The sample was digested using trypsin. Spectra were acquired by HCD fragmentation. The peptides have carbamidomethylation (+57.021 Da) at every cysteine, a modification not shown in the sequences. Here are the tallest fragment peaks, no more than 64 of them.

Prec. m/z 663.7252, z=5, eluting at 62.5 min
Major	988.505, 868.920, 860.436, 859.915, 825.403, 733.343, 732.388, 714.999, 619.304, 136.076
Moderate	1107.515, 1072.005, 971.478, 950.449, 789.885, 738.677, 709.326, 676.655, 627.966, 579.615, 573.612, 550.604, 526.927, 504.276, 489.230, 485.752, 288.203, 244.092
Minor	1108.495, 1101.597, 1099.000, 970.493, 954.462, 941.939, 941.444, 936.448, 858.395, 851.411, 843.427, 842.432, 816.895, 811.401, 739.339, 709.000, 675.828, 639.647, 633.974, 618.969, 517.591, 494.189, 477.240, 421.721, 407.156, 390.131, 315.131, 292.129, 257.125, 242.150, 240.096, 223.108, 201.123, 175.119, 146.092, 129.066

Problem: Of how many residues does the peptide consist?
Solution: Peptide length = 28 residues.

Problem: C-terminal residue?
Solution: Arginine, i.e. R.

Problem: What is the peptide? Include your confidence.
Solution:
  QRSELEDRHQADIASYQDAIQQLDSELR (very strong)

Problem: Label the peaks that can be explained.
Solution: 136.076 is Y immonium | 175.119 is y1 | 242.150 is IQ internal | 244.092 is QD internal | 257.125 is QQ internal | 288.203 is y2 | 292.129 is YQ internal | 315.131 is QAD internal | 407.156 is YQD internal | 421.721 is y7-18^2+ | 485.752 is y8-18^2+ | 489.230 is b12^3+ | 494.189 is SYQD internal | 504.276 is y4 | 526.927 is b13^3+ | 550.604 is b14^3+ | 579.615 is b15^3+ | 619.304 is y5 | 633.974 is b16^3+ | 675.828 is b11^2+ | 676.655 is b17^3+ | 714.999 is b18^3+ | 732.388 is y6 | 733.343 is b12^2+ | 738.677 is b19^3+ | 789.885 is b13^2+ | 816.895 is b14-17^2+ | 825.403 is b14^2+ | 842.432 is y7-18 | 843.427 is y7-17 | 858.395 is b7 | 859.915 is b15-18^2+ | 868.920 is b15^2+ | 941.444 is b16-18^2+ | 941.939 is b16-17^2+ | 950.449 is b16^2+ | 970.493 is y8-18 | 971.478 is y8-17 | 988.505 is y8 | 1099.000 is b19-17^2+ | 1101.597 is y9 | 1107.515 is b19^2+

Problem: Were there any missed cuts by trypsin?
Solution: 2 altogether: after R2 and R8.

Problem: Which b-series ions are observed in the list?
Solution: b7, b11, b12, b13, b14, b15, b16, b17, b18 and b19.